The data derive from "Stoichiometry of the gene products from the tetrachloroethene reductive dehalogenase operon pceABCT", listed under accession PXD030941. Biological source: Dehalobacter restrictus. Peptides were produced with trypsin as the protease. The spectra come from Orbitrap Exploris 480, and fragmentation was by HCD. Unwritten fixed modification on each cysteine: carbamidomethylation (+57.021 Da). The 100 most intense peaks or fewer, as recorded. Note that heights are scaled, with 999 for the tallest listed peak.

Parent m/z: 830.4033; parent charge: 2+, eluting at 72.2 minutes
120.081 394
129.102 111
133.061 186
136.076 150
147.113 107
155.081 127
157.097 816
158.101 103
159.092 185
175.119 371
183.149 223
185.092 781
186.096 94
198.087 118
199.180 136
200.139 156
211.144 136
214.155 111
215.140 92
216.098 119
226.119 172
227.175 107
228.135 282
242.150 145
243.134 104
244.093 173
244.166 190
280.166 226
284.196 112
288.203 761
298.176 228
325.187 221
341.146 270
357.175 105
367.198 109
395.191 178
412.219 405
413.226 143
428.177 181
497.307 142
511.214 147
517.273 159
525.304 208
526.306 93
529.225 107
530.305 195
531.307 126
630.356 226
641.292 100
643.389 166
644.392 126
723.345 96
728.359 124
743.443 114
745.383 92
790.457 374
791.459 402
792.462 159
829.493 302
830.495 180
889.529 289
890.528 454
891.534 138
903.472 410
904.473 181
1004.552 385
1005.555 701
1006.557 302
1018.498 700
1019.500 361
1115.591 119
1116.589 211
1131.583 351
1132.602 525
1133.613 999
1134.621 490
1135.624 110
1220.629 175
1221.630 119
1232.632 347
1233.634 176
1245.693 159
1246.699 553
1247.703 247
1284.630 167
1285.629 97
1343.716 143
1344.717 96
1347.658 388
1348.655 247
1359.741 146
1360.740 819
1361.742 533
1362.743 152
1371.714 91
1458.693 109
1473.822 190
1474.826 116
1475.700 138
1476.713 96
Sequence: SPQDTIDCIINDIR 0.99
Molecular formula: C68H114N20O26S
Monoisotopic mass: 1658.7934 Da
Mass error: -0.8 ppm
Share of listed intensity explained: 30%
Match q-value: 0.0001
Source protein: Adenosylcobinamide kinase (GQ588_08430, A0A857DIA5)
Location: 99-112
Precursor neutral mass: 1658.792 Da
Order not fixed by the main ion series: S1-P2, N11-D12
Annotated peaks:
175.119,y(1)
288.203,y(2)
517.273,y(4)
630.356,y(5)
743.443,y(6)
903.472,y(7)
1018.498,y(8)
1131.583,y(9)
1232.632,y(10)
1347.658,y(11)
185.092,b(2)
428.177,b(4)
529.225,b(5)
1458.693,y(12)-NH3
511.214,b(5)-H2O
157.097,a(2)
341.146,int. PQD
158.101,a(2) 13C
186.096,b(2) 13C
904.473,y(7) 13C
1019.500,y(8) 13C
1233.634,y(10) 13C
1348.655,y(11) 13C
Probable co-eluting peptide: SPINLQDVFLNQIR, charge 2, m/z 828.96; its peaks: b(3) 298.176, b(4) 412.219, b(5) 525.304, y(4) 530.305, y(5) 643.389, y(6) 790.457, y(7) 889.529, y(8) 1004.552, y(10) 1245.693, y(11) 1359.741